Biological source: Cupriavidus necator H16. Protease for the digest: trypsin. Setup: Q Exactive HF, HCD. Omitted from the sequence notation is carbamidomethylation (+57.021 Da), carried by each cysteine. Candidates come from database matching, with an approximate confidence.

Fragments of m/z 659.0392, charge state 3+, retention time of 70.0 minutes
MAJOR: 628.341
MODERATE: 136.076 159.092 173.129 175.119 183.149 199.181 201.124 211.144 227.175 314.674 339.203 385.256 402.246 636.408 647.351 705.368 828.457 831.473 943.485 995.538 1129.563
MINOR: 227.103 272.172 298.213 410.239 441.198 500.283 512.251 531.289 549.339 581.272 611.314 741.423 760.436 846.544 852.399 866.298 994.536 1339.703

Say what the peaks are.
y1	175.119
y3	402.246
y4	531.289
y5	628.341
y5^2	314.674
y6	741.423
y7	828.457
y8	943.485
y9	1129.563
y11	1339.703
b2	227.175
b3	298.213
b6	636.408
b8	846.544
y5-NH3	611.314
a2	199.181
int SL-CO	173.129
int PL-CO	183.149
int SL	201.124
int PL	211.144
int PE	227.103
int PLQ	339.203
int APLQ	410.239
int PLWD	512.251
int PLQPL	549.339
imm W	159.092

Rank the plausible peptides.
ILAPLQPLWDSLPELNR, probability 99%

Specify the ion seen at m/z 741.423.
The annotation at m/z 741.423 is y6, which stands for the last 6 residues (LPELNR), charge 1+.

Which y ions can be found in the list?
y1, y3, y4, y5, y6, y7, y8, y9 and y11.

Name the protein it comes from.
DUF3106 domain-containing protein (H16_A1032, Q0KCU7), residues 68 to 84.

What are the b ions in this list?
b2, b3, b6 and b8.